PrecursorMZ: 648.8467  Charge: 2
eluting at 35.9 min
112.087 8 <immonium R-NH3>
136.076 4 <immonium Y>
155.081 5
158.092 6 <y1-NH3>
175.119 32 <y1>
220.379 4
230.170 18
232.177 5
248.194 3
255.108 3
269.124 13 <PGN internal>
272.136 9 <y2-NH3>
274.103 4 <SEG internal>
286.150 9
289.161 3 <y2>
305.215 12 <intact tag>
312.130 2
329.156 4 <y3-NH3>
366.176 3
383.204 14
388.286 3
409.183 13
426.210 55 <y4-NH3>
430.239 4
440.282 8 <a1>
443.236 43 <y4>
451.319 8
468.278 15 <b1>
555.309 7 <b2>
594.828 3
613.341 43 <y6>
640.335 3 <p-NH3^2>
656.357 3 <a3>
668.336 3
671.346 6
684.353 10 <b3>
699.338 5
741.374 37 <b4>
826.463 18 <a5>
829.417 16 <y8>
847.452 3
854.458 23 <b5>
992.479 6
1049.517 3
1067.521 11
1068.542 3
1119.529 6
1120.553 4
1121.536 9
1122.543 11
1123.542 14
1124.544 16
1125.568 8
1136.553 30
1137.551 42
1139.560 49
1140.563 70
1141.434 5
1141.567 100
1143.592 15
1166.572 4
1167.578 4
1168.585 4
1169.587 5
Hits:
1. [+304.2071]-YSEGIPGNR	secure, 99%
Mods: a TMTpro tag on the N-terminus; Monoisotopic mass: 1295.6795 Da; Precursor error: -0.5 ppm; Explained intensity: 41%; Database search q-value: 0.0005; Neutral mass: 1295.679 Da

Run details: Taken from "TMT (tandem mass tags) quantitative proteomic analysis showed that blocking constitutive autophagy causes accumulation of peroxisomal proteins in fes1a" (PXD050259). The sample was taken from Arabidopsis thaliana. The sample: material: seedlings; medium: MS solid medium. Digestion enzyme: trypsin. Instrument and fragmentation method: Q Exactive HF, HCD.